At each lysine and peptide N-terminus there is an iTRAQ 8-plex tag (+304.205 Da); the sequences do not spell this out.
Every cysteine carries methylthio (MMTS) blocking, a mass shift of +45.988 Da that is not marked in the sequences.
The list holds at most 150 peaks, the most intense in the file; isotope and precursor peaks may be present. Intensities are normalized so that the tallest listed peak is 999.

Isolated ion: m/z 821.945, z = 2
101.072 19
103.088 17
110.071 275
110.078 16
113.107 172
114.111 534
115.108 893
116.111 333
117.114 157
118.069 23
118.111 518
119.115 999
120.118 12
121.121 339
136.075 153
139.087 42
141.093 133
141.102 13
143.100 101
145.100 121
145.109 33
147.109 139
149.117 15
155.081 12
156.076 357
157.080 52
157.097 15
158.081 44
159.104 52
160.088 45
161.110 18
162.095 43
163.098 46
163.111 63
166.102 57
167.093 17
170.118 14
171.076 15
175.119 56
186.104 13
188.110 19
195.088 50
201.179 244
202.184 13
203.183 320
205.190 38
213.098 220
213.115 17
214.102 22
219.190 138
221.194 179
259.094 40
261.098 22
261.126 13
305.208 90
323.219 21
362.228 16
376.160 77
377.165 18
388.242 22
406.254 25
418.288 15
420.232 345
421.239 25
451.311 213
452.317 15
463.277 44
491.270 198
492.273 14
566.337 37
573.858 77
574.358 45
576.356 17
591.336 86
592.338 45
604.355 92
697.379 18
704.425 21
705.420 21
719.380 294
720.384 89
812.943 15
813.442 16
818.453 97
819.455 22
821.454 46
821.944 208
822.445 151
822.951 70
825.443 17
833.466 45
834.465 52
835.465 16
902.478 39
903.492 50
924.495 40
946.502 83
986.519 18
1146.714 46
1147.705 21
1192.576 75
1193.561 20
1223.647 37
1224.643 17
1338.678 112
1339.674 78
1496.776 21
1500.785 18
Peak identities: 451.311 = y1 +K, 566.337 = y2 +D, 697.379 = y3 +M, 825.443 = y4 +Q, 924.495 = y5 +V, 1223.647 = y8 +ALN[+0.9840], 420.232 = b1 +D, 491.270 = b2 +A, 604.355 = b3 +L, 719.380 = b4 +N[+0.9840], 818.453 = b5 +V, 946.502 = b6 +Q, 1192.576 = b8 +MD, 463.277 = a2, 576.356 = a3, 812.943 = p-H2O++, 821.944 = p++, 305.208 = tag ion, 113.107 = tag reporter, 114.111 = tag reporter, 115.108 = tag reporter, 116.111 = tag reporter, 117.114 = tag reporter, 118.111 = tag reporter, 119.115 = tag reporter, 120.118 = tag reporter, 121.121 = tag reporter, 421.239 = b1 isotope, 452.317 = y1 isotope, 492.273 = b2 isotope, 720.384 = b4 isotope, 813.442 = p-H2O++ isotope, 819.455 = b5 isotope, 822.445 = p++ isotope, 822.951 = p++ 2nd isotope, 1224.643 = y8 isotope
Match: DALN[+0.9840]VQMDK [high]
Bonds covered: 8 of 8
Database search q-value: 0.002
Observed mass: 1641.875 Da
Residues whose order the peaks leave open: none

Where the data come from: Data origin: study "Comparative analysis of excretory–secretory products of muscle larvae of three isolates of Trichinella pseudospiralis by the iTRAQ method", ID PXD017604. The sample was taken from Trichinella pseudospiralis. Protein cleavage by trypsin. Instrument for these spectra: Q Exactive.